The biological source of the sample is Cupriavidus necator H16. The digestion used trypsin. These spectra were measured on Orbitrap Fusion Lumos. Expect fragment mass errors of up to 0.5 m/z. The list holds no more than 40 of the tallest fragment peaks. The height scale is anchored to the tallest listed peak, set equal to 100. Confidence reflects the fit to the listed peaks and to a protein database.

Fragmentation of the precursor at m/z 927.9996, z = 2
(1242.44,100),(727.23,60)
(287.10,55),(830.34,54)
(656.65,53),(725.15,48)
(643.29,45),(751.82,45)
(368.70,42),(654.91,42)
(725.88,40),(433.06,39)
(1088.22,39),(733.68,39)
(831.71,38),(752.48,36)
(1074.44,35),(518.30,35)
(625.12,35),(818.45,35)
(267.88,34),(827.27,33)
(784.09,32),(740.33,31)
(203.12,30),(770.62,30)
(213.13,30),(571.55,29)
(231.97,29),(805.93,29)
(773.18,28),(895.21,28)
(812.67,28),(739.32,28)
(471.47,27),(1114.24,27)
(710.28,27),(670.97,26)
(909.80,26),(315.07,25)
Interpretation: LVTGQNPASSDAAAQALLK
Match probability: 0.90
Formula: C79H135N23O28; Calculated mass: 1853.9847 Da; Matched intensity: 16%; Bonds covered: 5 of 18; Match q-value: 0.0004; Protein match: Intracellular protease/amidase (H16_B2498, Q0JY94); Location: 204-222; Organism: Cupriavidus necator
Fragment assignments: 1242.44: y13 | 643.29: y6 | 1074.44: y11 | 213.13: b2 | 710.28: b7